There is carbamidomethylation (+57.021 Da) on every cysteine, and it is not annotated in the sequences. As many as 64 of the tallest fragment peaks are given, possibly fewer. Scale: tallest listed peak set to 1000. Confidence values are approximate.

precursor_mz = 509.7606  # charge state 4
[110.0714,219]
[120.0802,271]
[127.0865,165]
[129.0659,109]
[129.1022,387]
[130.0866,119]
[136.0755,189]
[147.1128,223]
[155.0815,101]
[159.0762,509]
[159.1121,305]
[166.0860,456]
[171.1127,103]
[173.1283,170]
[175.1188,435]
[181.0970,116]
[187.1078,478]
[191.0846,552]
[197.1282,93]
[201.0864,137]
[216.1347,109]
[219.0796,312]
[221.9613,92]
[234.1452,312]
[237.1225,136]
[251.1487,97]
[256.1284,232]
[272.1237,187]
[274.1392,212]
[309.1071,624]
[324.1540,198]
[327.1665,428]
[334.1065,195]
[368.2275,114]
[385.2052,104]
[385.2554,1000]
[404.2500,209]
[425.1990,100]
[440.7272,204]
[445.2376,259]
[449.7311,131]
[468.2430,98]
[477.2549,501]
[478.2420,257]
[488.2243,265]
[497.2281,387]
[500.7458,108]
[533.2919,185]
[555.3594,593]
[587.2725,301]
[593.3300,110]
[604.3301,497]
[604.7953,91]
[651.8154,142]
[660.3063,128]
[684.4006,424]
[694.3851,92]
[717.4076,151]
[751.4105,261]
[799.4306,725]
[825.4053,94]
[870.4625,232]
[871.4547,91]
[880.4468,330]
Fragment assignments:
* 604.33 = y6
* 187.11 = b2
* 327.17 = internal PTQ
* 497.23 = b9++
* 129.10 = y1-H2O
* 234.15 = y2
* 159.11 = a2
* 587.27 = b11-H2O++
* 488.22 = b9-H2O++
* 478.24 = b13+++
* 147.11 = y1
* 110.07 = imm(H)
* 404.25 = y4
* 272.12 = internal AEA
* 533.29 = y5
* 717.41 = y7
* 660.31 = b12++
* 130.09 = y1-NH3
* 216.13 = y2-H2O
* 385.21 = internal IAEA
* 425.20 = b7++
What it could be:
1. VSLHM(ox)HQGSPTQIAEAVSK: very strong, 99%
Modifications: oxidation on M5; Mass error: -1.2 ppm; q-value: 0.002; Observed mass: 2035.013 Da; Stretches of unproven order: V1-S2, L3-Q7, G8-S9, P10-Q12, A16-V17

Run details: The peptides come from proteins digested with trypsin. Instrument = Q Exactive; fragmentation = HCD.